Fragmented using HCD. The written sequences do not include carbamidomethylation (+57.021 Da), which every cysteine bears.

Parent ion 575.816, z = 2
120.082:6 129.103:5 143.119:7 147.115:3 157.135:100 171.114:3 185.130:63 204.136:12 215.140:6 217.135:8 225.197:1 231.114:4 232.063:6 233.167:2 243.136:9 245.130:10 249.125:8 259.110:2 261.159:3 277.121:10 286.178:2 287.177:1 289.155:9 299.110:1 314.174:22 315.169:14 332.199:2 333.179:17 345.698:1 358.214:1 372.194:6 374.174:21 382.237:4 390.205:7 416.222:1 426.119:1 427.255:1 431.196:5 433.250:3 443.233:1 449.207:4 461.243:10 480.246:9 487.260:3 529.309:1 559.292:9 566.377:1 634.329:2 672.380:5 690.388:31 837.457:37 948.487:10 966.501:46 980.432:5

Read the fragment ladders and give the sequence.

A neutral mass of 1149.617 Da follows from the precursor at m/z 575.816 with charge 2+.

y series, C-terminal end first, starting from the mass of water plus a proton (19.018):
y1 147.115: +128.097 = K
y2 204.136: +57.021 = G
y3 333.179: +129.043 = E
y4 480.246: +147.067 = F
y6 690.388: +210.142 = possibly L/I + P
y7 837.457: +147.069 = F
y8 966.501: +129.044 = E
Beyond the last y ion, up to the whole peptide (MH+): 184.12 = possibly A + L/I

b ladder from the N-terminus, baseline proton = 1.007:
b2 185.130: +184.123 = possibly A + L/I
b3 314.174: +129.044 = E
b4 461.243: +147.069 = F

Sequence with mass gaps: {184.123}EF{210.142}FEGK.

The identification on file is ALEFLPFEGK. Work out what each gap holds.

AL accounts for the 184.123 gap (calc. 184.121).
LP accounts for the 210.142 gap (calc. 210.137).
The peptide's calculated mass is 1149.607 Da.

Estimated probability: 99%
Peak identities: a2 = 157.135, b2 = 185.130, y8 = 966.501, y7 = 837.457, y6 = 690.388, b3 = 314.174, int(PFE) = 374.174, y3 = 333.179, y3-H2O = 315.169, y2 = 204.136, int(EF) = 277.121, b4 = 461.243, y8-H2O = 948.487, int(PF) = 245.130, y5-H2O = 559.292, y5++ = 289.155, y4 = 480.246, int(LE) = 243.136, int(EF-CO) = 249.125, int(PF-CO) = 217.135, int(LEF) = 390.205, int(LEF-H2O) = 372.194, Imm-F = 120.082, int(LE-CO) = 215.140, y1-H2O = 129.103, int(PFEG) = 431.196, y6-H2O = 672.380, int(EFLP) = 487.260, a4 = 433.250, y1 = 147.115, int(FL) = 261.159, int(EF-H2O) = 259.110, int(FL-CO) = 233.167, a3 = 286.178, y6++ = 345.698, b4-H2O = 443.233, int(FLP) = 358.214